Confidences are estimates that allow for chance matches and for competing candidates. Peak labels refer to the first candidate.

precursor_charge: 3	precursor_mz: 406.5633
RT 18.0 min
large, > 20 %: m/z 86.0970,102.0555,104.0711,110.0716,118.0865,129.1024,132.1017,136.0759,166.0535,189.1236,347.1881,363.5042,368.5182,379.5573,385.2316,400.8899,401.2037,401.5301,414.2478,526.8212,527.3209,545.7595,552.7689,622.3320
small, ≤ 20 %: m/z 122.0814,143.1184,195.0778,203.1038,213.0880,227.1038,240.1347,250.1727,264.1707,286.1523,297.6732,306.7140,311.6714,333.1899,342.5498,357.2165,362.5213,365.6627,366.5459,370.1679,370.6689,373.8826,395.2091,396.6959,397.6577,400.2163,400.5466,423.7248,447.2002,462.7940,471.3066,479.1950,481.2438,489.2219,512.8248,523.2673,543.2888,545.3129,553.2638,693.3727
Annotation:
| m/z | ion |
|---|---|
| 166.0535 | y1 +M[+15.9949] |
| 286.1523 | b2 +RE |
| 414.2478 | b3 +K |
| 264.1707 | b4²⁺ +L |
| 462.7940 | b7²⁺ +IRQ |
| 526.8212 | b8²⁺ +Q |
| 385.2316 | prec-CH4SO³⁺ |
| 400.8899 | prec-NH3³⁺ |
| 86.0970 | imm(L/I) |
| 102.0555 | imm(E) |
| 527.3209 | b8²⁺ M+1 |
Call: REKLIRQQM[+15.9949] (prob. 75%); KRELQRLQM[+15.9949] (prob. 25%)

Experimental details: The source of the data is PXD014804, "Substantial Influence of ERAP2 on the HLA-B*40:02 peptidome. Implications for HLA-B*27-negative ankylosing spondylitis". Organism of origin: Homo sapiens. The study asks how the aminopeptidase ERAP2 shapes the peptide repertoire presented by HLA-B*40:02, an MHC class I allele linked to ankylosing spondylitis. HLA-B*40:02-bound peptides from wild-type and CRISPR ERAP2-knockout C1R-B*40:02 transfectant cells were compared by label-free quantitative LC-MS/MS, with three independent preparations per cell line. Conditions of this sample: strain: HMy2.C1R transfected with HLA-B*40:02; material: B lymphoblastoid cells; extract: HLA class I-bound peptides (W6/32 immunoaffinity, acid elution). Protease digestion: not performed. For these measurements the instrument was Q Exactive and fragmentation was done by HCD.